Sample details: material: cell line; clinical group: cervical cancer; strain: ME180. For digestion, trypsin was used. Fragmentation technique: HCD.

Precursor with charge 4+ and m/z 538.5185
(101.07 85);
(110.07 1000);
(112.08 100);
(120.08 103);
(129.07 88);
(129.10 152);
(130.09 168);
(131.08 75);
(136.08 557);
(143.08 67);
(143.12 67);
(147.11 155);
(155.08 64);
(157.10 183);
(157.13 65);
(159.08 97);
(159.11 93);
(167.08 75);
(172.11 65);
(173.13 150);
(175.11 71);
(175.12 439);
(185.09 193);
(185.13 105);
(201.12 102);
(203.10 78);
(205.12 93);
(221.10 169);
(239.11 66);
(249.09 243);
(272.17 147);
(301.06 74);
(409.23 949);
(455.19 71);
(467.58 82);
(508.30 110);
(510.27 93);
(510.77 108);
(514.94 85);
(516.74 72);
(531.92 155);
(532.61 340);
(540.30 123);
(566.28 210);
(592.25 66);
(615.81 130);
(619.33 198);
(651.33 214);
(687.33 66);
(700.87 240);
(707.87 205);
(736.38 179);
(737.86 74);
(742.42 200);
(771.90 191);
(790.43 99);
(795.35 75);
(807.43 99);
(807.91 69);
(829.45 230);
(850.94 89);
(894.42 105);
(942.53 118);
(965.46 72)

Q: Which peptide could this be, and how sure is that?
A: M[Oxidation]TTTSAAAYGTHLSPHVPHR
Probability correct: 99%

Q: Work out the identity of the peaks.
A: [(110.07, "imm H"), (131.08, "internal SA-CO"), (136.08, "imm Y"), (143.08, "internal AA"), (159.08, "internal SA"), (173.13, "internal LS-CO"), (175.11, "internal TT-CO"), (175.12, "y1"), (185.09, "b2-CH4SO"), (201.12, "internal LS"), (203.10, "internal TT"), (205.12, "y3++"), (221.10, "a2"), (239.11, "internal TH"), (249.09, "b2"), (409.23, "y3"), (467.58, "y12+++"), (508.30, "y4"), (514.94, "y14+++"), (540.30, "y9++"), (619.33, "y11++"), (700.87, "y12++"), (736.38, "y13++"), (742.42, "y6"), (771.90, "y14++"), (807.43, "y15++"), (829.45, "y7"), (850.94, "y16++"), (942.53, "y8")]

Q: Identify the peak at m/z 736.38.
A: The signal at m/z 736.38 corresponds to y13++, namely the last 13 residues (AYGTHLSPHVPHR), charge 2+.

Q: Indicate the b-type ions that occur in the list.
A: b2.

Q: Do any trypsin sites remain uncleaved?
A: The peptide contains none.

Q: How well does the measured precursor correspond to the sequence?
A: We calculate m/z 538.5155, so the error is +5.7 ppm.